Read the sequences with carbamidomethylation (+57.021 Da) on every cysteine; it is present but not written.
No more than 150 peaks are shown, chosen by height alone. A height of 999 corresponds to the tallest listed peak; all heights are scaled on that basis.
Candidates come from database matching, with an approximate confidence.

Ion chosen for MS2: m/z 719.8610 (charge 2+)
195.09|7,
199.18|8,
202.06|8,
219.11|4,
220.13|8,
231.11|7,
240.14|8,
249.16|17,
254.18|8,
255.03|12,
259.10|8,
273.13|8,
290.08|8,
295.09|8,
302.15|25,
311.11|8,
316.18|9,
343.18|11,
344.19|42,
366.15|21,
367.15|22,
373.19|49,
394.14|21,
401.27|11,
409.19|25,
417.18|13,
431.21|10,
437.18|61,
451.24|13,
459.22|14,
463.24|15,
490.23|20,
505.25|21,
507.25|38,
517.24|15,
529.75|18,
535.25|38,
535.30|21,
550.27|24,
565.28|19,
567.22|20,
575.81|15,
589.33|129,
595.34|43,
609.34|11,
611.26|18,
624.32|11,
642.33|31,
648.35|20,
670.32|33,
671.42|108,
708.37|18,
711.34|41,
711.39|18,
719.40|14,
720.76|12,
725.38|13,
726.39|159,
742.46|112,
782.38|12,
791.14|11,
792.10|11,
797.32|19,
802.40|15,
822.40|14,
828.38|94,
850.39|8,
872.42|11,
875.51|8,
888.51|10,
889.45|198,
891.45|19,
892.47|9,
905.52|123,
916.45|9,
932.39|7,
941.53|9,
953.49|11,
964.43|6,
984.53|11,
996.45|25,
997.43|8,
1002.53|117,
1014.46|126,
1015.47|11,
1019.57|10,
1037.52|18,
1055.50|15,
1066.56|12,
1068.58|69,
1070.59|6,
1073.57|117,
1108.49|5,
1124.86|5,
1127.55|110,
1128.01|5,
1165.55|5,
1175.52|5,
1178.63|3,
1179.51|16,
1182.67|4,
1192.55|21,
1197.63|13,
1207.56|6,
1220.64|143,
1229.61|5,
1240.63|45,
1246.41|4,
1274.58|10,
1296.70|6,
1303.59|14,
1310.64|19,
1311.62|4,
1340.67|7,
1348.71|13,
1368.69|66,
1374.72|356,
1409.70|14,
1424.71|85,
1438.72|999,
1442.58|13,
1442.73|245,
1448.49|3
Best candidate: AM[+15.9949]FAIYHGSQGLK
Confidence in the match: near certain, 99%
Alternatives: none found
Modifications: oxidation on M2; Formula: C65H99N17O18S; Intensity explained: 24%; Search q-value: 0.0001; From protein: Glycine dehydrogenase (decarboxylating), mitochondrial (Gldc, Q91W43); Residues: 398-410; Species: Mus musculus
What each peak is:
  302.15 b3-CH4SO
  366.15 b3
  373.19 b4-CH4SO
  409.19 a4
  437.18 b4
  550.27 b5
  589.33 y6
  708.37 y7-H2O
  711.34 precursor-NH3²⁺
  726.39 y7
  822.40 a7
  850.39 b7
  872.42 y8-NH3
  889.45 y8
  984.53 y9-H2O
  1002.53 y9
  1073.57 y10
  1179.51 b11
  1220.64 y11
  1274.58 b12-H2O

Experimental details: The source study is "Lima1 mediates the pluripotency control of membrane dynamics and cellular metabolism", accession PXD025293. Source organism: Mus musculus. Conditions of this sample: treatment: proximity-dependent biotinylation of Lima1 interactors; extract: anti-biotin antibody enrichment of biotinylated peptides. Proteins were cut into peptides with trypsin. Measured on timsTOF Pro. Multiply charged fragments may be listed at their singly charged m/z, since the data were charge-deconvoluted.